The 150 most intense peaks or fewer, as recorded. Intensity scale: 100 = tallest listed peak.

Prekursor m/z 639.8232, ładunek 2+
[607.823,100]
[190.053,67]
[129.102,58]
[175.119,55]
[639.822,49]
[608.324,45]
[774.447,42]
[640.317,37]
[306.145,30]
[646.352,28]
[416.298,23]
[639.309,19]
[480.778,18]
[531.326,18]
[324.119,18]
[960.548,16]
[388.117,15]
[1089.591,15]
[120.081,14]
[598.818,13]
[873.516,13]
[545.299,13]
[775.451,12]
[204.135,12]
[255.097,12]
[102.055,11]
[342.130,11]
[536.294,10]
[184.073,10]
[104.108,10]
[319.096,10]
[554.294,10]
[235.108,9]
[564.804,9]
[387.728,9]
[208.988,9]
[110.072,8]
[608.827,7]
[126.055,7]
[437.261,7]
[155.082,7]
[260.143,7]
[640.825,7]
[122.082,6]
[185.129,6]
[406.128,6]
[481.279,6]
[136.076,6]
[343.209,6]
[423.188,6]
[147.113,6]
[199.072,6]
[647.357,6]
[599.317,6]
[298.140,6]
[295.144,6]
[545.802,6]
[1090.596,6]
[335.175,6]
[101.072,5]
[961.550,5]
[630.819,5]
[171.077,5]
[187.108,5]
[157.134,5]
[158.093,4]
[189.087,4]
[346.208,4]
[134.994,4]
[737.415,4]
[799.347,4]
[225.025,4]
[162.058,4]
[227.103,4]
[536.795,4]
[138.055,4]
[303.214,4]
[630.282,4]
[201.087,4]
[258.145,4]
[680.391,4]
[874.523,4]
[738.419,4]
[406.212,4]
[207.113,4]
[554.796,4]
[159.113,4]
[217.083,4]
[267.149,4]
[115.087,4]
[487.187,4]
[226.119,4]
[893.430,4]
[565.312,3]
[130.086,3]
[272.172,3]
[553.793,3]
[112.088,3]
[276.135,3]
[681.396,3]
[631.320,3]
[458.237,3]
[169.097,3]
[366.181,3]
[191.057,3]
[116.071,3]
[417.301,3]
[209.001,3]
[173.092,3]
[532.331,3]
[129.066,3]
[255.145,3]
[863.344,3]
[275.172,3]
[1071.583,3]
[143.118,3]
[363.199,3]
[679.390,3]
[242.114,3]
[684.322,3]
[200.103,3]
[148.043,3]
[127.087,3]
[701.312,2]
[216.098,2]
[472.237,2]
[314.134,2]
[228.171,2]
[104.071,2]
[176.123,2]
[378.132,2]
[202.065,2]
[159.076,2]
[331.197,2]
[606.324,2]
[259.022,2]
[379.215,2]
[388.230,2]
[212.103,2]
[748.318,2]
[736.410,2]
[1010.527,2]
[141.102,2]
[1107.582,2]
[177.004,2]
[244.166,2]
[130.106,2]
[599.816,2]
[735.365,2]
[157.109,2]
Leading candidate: (+42.01)-M(+15.99)ESVKDDLKR
Estimated confidence: 99%
Other candidates: none
Formula: C52H91N15O20S | Theoretical neutral mass: 1277.6286 Da | Mass error: +2.6 ppm | Matched intensity: 55% | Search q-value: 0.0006 | Measured neutral mass: 1277.632 Da
Ions assigned: 102.055 Imm-E | 112.088 Imm-R-NH3 | 157.109 y1-H2O | 158.093 y1-NH3 | 162.058 a1 | 175.119 y1 | 176.123 y1 13C | 190.053 b1 | 191.057 b1 13C | 255.097 b2-CH4SO | 303.214 y2 | 319.096 b2 | 342.130 b3-CH4SO | 378.132 a3 | 379.215 y6-NH3²⁺ | 387.728 y6²⁺ | 388.117 b3-H2O | 388.230 y6²⁺ 13C | 406.128 b3 | 416.298 y3 | 417.301 y3 13C | 437.261 y7²⁺ | 480.778 y8²⁺ | 481.279 y8²⁺ 13C | 487.187 b4-H2O | 531.326 y4 | 532.331 y4 13C | 536.294 y9-H2O²⁺ | 536.795 y9-H2O²⁺ 13C | 545.299 y9²⁺ | 545.802 y9²⁺ 13C | 607.823 precursor-CH4SO²⁺ | 608.324 precursor-CH4SO²⁺ 13C | 608.827 precursor-CH4SO²⁺ 13C2 | 630.819 precursor-H2O²⁺ | 631.320 precursor-H2O²⁺ 13C | 639.822 precursor²⁺ | 646.352 y5 | 647.357 y5 13C | 684.322 b6-CH4SO | 748.318 b6 | 774.447 y6 | 775.451 y6 13C | 799.347 b7-CH4SO | 863.344 b7 | 873.516 y7 | 874.523 y7 13C | 960.548 y8 | 961.550 y8 13C | 1071.583 y9-H2O | 1089.591 y9 | 1090.596 y9 13C

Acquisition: Taxon: Macrostomum lignano. Sample conditions: strain: DV1. Protein digestion was performed with trypsin. Recorded with HCD fragmentation (instrument: Q Exactive).